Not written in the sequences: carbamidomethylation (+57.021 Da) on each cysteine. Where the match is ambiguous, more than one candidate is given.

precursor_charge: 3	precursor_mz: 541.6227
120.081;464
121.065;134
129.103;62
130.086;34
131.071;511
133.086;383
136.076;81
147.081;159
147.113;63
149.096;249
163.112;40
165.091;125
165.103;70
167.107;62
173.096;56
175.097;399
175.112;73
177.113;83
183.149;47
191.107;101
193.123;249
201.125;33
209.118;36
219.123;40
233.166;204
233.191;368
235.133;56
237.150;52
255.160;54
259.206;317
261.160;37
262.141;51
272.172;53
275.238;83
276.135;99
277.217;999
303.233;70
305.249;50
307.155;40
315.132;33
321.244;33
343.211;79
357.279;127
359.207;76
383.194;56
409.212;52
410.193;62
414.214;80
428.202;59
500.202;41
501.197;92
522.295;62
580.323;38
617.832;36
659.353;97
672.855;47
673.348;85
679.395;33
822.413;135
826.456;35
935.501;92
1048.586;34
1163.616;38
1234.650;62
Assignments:
147.11 y1+
262.14 y2+
409.21 y3+
522.30 y4+
659.35 y5+
822.41 y6+
935.50 y7+
1048.59 y8+
1163.62 y9+
1234.65 y10+
617.83 y10++
261.16 b2+
129.10 y1-H2O+
130.09 y1-NH3+
673.35 y11-NH3++
672.86 b11-NH3++
233.17 a2+
315.13 QAD internal
414.21 IYH internal
120.08 imm. F
136.08 imm. Y
First choice: IFQADIIYHLFDK
Probability correct: 0.99
Molecular formula: C79H115N17O20
Theoretical neutral mass: 1621.8504 Da
Precursor error: -2.6 ppm
Share of listed intensity explained: 24%
Bonds covered: 11 of 12
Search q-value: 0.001
Neutral mass: 1621.846 Da

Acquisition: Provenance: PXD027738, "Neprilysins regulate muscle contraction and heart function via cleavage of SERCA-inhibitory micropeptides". Organism: Drosophila melanogaster. Experimental condition: material: third instar larvae; genotype: mef2-Gal4 > UAS-Nep4A::roGFP (muscle overexpression of GFP-tagged Nep4); treatment: bait: Nep4A::roGFP; extract: anti-GFP pull-down, on-bead tryptic digest. The peptides come from proteins digested with trypsin. Spectra were acquired on Q Exactive.